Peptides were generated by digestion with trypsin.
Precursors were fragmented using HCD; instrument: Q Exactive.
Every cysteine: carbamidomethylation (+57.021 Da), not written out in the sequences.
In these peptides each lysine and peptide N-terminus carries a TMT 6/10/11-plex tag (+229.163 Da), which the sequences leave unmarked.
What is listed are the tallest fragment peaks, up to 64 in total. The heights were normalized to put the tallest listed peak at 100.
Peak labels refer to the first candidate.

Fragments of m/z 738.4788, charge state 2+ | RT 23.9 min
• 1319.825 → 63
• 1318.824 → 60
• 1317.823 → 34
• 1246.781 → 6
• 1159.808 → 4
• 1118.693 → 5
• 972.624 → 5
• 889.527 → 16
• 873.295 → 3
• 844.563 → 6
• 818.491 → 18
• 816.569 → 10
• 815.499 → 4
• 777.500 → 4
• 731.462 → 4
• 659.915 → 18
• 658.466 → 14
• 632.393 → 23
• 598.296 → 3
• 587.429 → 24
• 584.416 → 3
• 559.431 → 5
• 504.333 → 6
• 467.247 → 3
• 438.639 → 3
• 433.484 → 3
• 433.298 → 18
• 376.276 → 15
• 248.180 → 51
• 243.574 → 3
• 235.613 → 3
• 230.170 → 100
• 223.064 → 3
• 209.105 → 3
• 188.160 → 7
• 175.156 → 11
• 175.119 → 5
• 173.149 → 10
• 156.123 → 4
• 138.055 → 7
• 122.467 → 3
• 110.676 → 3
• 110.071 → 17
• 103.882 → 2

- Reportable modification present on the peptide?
  No modification to report.

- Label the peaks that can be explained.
  230.170,cleaved tag
376.276,y1
433.298,y2
504.333,y3
559.431,a1
587.429,b1
632.393,y5
658.466,b2
731.462,y6
816.569,a4
818.491,y7
844.563,b4
889.527,y8
972.624,b6

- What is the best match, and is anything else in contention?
  KASVGAAGK
Confidence: 99%

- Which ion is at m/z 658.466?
  At m/z 658.466: b2, corresponding to the first 2 residues (KA), charge 1+.

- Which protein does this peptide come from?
  40S ribosomal protein S24 (RPS24, A0A669EQP2), residues 122 to 130.

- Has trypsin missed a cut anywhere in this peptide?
  After K1; 1 in total.